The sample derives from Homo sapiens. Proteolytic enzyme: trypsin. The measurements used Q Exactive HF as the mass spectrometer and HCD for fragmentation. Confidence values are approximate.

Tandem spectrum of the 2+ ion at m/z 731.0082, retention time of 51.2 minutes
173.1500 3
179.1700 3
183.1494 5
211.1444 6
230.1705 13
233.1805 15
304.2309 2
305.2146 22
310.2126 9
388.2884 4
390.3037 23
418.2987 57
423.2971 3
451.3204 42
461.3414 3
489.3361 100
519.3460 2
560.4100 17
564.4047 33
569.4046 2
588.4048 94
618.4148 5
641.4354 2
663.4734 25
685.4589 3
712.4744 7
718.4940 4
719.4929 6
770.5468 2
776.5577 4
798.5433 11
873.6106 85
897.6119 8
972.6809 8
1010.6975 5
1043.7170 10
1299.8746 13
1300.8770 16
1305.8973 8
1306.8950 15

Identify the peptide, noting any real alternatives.
- [TMTpro]-IAVPIVLK[TMTpro] 99%

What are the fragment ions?
451.3204	y1
564.4047	y2
663.4734	y3
776.5577	y4
873.6106	y5
972.6809	y6
1043.7170	y7
418.2987	b1
489.3361	b2
588.4048	b3
685.4589	b4
798.5433	b5
897.6119	b6
1010.6975	b7
390.3037	a1
461.3414	a2
560.4100	a3
770.5468	a5
183.1494	internal PI-CO
211.1444	internal PI
310.2126	internal VPI
423.2971	internal PIVL
305.2146	intact tag

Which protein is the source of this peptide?
Paired amphipathic helix protein Sin3a (SIN3A, Q96ST3), residues 690 to 697.

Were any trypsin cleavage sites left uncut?
Missed cleavages: none.

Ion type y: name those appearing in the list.
y1, y2, y3, y4, y5, y6 and y7.